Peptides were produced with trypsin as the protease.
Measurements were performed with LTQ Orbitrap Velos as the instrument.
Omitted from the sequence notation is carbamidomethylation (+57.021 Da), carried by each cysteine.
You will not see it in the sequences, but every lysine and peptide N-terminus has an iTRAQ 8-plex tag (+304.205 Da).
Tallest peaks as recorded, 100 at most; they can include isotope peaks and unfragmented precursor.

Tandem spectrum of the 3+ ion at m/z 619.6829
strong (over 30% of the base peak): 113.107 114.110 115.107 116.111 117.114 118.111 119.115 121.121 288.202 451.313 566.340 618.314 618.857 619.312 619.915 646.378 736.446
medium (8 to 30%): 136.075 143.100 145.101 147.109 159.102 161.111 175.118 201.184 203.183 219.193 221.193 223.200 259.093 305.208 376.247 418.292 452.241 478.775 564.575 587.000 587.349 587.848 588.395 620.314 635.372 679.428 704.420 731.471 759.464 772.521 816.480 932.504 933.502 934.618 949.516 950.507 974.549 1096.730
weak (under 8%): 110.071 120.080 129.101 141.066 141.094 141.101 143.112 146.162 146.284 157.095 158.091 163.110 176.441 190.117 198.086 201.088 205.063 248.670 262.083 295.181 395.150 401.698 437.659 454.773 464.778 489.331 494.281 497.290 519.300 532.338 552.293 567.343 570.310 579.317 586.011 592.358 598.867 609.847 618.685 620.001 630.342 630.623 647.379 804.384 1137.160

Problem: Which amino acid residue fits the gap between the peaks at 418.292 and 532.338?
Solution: The separation is 114.046, consistent with asparagine (N) at residue mass 114.043.

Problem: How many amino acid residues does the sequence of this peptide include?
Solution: Length: 13 residues.

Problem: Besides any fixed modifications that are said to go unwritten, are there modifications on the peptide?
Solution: Yes - oxidation on M9.

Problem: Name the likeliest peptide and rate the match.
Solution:
* LNGGLGTGM[+15.9949]GLDK	0.99

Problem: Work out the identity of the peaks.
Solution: 451.313: y1, 566.340: y2, 679.428: y3, 736.446: y4, 418.292: b1, 532.338: b2, 646.378: b4, 759.464: b5, 816.480: b6, 974.549: b8, 731.471: a5, 262.083: int GM[+15.9949]G, 305.208: whole tag, 113.107: reporter ion, 114.110: reporter ion, 115.107: reporter ion, 116.111: reporter ion, 117.114: reporter ion, 118.111: reporter ion, 119.115: reporter ion, 121.121: reporter ion, 567.343: y2 13C, 647.379: b4 13C

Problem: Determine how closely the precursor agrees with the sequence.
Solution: Computed m/z 619.6835, giving -1.0 ppm error.

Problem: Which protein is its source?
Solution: UTP--glucose-1-phosphate uridylyltransferase (PTTT1_LOCUS33050, A0A8J9X472), residues 65 to 77.